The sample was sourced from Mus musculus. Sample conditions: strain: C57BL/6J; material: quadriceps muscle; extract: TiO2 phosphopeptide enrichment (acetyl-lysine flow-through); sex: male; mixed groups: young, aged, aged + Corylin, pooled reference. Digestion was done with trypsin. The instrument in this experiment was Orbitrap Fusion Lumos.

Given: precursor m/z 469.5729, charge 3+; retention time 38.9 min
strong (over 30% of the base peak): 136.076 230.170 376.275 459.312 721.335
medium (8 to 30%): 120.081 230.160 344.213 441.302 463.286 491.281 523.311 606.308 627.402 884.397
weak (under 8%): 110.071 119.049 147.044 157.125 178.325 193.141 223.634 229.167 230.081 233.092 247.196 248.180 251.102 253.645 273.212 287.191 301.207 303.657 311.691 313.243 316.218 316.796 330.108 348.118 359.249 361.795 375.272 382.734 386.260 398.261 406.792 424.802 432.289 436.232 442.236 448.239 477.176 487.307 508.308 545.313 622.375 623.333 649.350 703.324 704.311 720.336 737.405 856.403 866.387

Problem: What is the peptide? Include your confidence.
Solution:
1. (+229.16)-NFDDYM(+15.99)K(+229.16), very high

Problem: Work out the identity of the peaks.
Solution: 120.081 (immonium F), 136.076 (immonium Y), 230.170 (whole tag), 253.645 (y2-NH3 2+), 316.218 (a1), 344.213 (b1), 359.249 (y1-NH3), 376.275 (y1), 448.239 (precursor-CH4SO 3+), 459.312 (y2-CH4SO), 463.286 (a2), 491.281 (b2), 523.311 (y2), 606.308 (b3), 622.375 (y3-CH4SO), 703.324 (b4-H2O), 704.311 (b4-NH3), 721.335 (b4), 737.405 (y4-CH4SO), 856.403 (a5), 866.387 (b5-H2O), 884.397 (b5)